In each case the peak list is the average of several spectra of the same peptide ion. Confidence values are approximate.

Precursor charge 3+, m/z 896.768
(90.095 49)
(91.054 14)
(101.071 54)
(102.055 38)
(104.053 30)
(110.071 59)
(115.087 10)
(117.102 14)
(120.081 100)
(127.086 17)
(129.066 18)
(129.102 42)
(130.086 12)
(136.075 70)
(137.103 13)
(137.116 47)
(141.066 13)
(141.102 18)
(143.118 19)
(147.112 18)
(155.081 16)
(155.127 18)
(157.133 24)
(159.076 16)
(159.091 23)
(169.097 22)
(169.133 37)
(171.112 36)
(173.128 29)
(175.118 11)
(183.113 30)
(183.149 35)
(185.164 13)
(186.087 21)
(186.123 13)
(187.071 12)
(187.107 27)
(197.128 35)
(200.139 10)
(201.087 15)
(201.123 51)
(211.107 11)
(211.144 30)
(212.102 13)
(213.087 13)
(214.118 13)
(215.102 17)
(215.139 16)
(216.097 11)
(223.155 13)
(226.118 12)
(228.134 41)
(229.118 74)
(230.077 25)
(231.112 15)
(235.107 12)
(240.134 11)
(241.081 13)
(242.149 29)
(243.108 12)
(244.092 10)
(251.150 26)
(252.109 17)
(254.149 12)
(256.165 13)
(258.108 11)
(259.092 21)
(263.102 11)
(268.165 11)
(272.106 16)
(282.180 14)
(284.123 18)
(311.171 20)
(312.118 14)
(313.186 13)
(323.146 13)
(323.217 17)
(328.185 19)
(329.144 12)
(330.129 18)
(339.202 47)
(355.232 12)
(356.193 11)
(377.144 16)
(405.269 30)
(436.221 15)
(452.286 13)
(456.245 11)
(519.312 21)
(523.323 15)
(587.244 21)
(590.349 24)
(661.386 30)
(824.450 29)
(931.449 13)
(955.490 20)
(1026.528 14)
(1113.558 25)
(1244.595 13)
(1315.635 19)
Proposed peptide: LDVQFDNVEEAIAMSAMYAANHLK(+8) (prob. 99%)
Chemical formula: C111[13C]6H182N28[15N]2O38S2
Calculated mass: 2687.2815 Da
Matched intensity: 41%
Source protein: Pyruvate kinase II (pykA, P21599)
Species: Escherichia coli
Residues whose order the peaks leave open: L1-D2, F5-V8, E9-I12, H22-L23
Matched peaks: 155.13 = y1 | 405.27 = y3 | 519.31 = y4 | 590.35 = y5 | 661.39 = y6 | 824.45 = y7 | 955.49 = y8 | 1026.53 = y9 | 1113.56 = y10 | 1244.60 = y11 | 1315.64 = y12 | 229.12 = b2 | 328.19 = b3 | 456.25 = b4 | 931.45 = b8 | 137.12 = y1-H2O | 211.11 = b2-H2O | 201.12 = a2 | 256.17 = int(AIA) | 312.12 = int(EEA-H2O) | 323.15 = int(ANH) | 329.14 = int(DNV) | 330.13 = int(EEA) | 377.14 = int(FDN) | 101.07 = imm Q | 102.06 = imm E | 104.05 = imm M | 110.07 = imm H | 120.08 = imm F | 136.08 = imm Y

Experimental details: Species: Escherichia coli. Tandem mass spectra were obtained by HCD.